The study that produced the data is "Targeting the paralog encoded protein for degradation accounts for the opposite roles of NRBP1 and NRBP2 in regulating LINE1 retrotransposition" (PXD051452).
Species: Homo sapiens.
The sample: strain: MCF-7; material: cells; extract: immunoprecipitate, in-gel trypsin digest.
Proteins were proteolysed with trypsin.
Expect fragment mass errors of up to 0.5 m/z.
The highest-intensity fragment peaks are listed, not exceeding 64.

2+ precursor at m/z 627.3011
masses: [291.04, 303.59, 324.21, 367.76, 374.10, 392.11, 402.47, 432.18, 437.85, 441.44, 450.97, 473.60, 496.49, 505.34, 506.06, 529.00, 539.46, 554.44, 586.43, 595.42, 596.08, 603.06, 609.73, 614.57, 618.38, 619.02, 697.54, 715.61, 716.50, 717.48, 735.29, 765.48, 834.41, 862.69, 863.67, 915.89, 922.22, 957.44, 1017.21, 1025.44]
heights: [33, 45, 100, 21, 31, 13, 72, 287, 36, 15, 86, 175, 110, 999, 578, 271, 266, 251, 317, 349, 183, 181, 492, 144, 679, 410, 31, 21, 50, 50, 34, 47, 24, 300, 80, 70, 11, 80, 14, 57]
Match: EDM[Oxidation]PPEHVRK, probability 99%
PTMs: oxidation on M3; Elemental formula: C52H84N16O18S; Explained intensity: 47%; Source protein: Pre-mRNA-processing-splicing factor 8 (PRPF8, Q6P2Q9); Residues: 59-68; Protein's organism: Homo sapiens; Order not fixed by the main ion series: E1-D2, R9-K10
Ions assigned: y2 (303.59), y3 (402.47), y4 (539.46), y6 (765.48), y7 (862.69), y7++ (432.18), y8++ (505.34), b5 (586.43), b6 (715.61), y8-H2O++ (496.49), b6-H2O (697.54), b7-H2O (834.41), parent-H2O++ (618.38), y7 M+1 (863.67)